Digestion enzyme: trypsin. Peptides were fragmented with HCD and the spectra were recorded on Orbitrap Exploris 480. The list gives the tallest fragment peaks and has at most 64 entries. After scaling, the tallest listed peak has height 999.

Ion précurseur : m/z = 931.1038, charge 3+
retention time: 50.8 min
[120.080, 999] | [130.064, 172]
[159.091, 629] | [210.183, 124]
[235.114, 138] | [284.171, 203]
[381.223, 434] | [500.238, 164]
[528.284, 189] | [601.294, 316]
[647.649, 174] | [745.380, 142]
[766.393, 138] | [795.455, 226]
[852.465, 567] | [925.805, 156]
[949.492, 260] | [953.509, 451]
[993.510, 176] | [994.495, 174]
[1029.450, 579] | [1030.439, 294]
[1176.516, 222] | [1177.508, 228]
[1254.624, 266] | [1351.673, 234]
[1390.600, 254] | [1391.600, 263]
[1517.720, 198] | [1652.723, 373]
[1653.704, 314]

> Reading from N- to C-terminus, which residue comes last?
Residue: lysine (K).

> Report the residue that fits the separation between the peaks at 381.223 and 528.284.
A difference of 147.061 is observed; it matches phenylalanine (F), residue mass 147.068.

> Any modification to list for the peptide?
No reportable modification.

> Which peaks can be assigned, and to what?
284.171 -> y2 +HK; 381.223 -> y3 +P; 528.284 -> y4 +F; 795.455 -> y7 +PGL; 852.465 -> y8 +G; 953.509 -> y9 +T; 1254.624 -> y11 +DW; 500.238 -> b4; 601.294 -> b5 +T; 1029.450 -> b9; 1176.516 -> b10 +F; 1390.600 -> b12 +VD; 1652.723 -> b14 +FD; 120.080 -> F immonium; 159.091 -> W immonium; 1391.600 -> b12 iso1

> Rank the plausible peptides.
1) ERVDTPDTDFVDFDWTGPGLFPHK | 99%

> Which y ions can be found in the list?
y2, y3, y4, y7, y8, y9 and y11.

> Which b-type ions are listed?
b4, b5, b9, b10, b12 and b14.

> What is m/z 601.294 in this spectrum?
The signal at m/z 601.294 corresponds to b5, namely the first 5 residues (ERVDT), charge 1+.